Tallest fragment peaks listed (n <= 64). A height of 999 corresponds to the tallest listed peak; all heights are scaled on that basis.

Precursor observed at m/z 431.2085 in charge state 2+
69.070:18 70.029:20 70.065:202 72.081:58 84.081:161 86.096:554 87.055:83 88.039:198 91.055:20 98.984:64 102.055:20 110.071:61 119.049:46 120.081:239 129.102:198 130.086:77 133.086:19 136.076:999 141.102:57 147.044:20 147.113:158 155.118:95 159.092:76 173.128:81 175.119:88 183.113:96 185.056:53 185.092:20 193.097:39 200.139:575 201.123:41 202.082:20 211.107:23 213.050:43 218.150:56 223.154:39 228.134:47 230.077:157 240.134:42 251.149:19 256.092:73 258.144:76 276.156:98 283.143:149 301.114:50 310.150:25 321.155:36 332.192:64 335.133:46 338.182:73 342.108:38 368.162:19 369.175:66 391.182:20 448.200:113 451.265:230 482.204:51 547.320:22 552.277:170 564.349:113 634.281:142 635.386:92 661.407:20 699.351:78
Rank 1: NIWGDEK (prob. 99%)
Modifications: none | Monoisotopic mass: 860.4028 Da | Error: -0.4 ppm | Explained intensity: 39% | Cleavages seen: 5 of 6 | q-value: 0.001 | Taxon: Helicobacter pylori
Marked peaks: 84.081 = immonium K-NH3, 86.096 = immonium L/I, 87.055 = a1, 88.039 = immonium D, 102.055 = immonium E, 129.102 = y1-H2O, 130.086 = y1-NH3, 147.113 = y1, 159.092 = immonium W, 200.139 = a2, 211.107 = b2-NH3, 228.134 = b2, 258.144 = y2-H2O, 276.156 = y2, 391.182 = y3, 448.200 = y4, 634.281 = y5

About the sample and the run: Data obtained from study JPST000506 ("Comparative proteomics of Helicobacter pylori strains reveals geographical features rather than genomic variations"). Cleavage enzyme: trypsin.